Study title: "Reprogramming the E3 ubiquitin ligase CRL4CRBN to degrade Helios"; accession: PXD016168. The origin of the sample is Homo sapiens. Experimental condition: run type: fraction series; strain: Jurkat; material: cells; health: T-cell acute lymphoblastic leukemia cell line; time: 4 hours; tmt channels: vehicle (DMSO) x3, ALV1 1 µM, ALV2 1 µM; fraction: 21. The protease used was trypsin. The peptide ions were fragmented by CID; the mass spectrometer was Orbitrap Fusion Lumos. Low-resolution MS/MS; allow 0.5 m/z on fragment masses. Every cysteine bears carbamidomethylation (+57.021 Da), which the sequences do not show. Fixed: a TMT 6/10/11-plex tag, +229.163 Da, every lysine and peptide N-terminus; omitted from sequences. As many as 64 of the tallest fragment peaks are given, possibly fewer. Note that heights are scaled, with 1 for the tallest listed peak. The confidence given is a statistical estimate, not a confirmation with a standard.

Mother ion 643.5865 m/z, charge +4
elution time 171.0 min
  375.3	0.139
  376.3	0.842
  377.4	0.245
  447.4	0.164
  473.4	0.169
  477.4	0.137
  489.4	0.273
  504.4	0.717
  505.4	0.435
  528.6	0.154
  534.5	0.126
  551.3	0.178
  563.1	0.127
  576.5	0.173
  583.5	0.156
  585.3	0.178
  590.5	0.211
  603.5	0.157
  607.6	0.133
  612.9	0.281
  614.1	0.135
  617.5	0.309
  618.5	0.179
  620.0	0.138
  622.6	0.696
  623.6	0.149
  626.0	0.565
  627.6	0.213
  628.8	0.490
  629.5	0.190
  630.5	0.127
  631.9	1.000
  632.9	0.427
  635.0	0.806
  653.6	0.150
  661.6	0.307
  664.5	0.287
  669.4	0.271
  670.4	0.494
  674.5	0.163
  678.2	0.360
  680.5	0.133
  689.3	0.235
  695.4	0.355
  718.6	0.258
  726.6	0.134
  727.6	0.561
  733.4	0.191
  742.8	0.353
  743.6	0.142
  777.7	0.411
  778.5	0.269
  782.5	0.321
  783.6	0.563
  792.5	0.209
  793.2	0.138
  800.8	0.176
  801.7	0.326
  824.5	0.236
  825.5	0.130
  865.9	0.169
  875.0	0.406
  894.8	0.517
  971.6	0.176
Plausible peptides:
- FSSLCFFNDHVGFHGTIK	99%
Mods: only the fixed ones
Monoisotopic mass: 2570.3146 Da
Mass error: +0.9 ppm
Bonds covered: 12 of 17
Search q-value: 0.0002
Source protein: Pseudouridylate synthase PUS7L (PUS7L, Q9H0K6)
Protein positions: 11-28
Measured neutral mass: 2570.317 Da
Annotated peaks: y1 376.3, y2 489.4, b3 551.3, y3 590.5, y9++ 612.9, y4-H2O 629.5, b15+++ or y10-H2O++ 661.6, b4 664.5, y10++ 670.4, b9++ or y15+++ 674.5, y11++ 727.6, b10++ 742.8, b5 824.5, b5 isotope 825.5, b13++ 894.8, b6 971.6